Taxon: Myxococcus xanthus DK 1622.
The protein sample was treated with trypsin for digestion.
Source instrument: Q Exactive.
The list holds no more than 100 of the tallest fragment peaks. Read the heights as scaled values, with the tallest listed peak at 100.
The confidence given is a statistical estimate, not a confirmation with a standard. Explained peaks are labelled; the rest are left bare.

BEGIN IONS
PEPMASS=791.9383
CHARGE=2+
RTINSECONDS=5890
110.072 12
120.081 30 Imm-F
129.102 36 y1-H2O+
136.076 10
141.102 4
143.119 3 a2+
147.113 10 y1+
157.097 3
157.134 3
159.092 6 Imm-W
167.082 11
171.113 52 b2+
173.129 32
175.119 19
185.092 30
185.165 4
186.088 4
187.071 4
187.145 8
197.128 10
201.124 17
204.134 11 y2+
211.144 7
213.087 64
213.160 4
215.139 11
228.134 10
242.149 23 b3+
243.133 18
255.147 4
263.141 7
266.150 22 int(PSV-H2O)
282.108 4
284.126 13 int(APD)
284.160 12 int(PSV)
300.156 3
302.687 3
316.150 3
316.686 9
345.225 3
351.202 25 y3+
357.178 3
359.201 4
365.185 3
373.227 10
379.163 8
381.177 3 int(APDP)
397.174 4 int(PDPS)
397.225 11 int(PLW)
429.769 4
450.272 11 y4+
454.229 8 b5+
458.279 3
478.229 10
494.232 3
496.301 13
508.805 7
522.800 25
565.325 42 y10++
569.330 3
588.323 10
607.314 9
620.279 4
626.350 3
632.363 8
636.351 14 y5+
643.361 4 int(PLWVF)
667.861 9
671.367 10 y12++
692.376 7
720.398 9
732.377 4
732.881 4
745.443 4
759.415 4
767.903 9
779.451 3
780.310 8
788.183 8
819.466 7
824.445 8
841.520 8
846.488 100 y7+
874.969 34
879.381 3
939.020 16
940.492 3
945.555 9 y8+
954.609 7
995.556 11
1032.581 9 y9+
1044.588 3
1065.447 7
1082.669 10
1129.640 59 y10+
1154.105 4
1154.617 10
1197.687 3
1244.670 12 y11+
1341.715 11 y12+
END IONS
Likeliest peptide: LGAPDPSVPLWVFGK (very high, 99%)
Modified residues: none
Calculated monoisotopic mass: 1581.8555 Da
Explained intensity: 45%
Cleavages seen: 12 of 14
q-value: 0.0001
Protein match: Lipoprotein (MXAN_1302, Q1DCR4)
Probable second peptide in the scan: IEVQVGQQVNAGDTLVILESMK (3+, m/z 791.09): b2+ = 243.133, y3+ = 365.185, b5+ = 569.330, y5+ = 607.314, b6+ = 626.350, y6+ = 720.398, y7+ = 819.466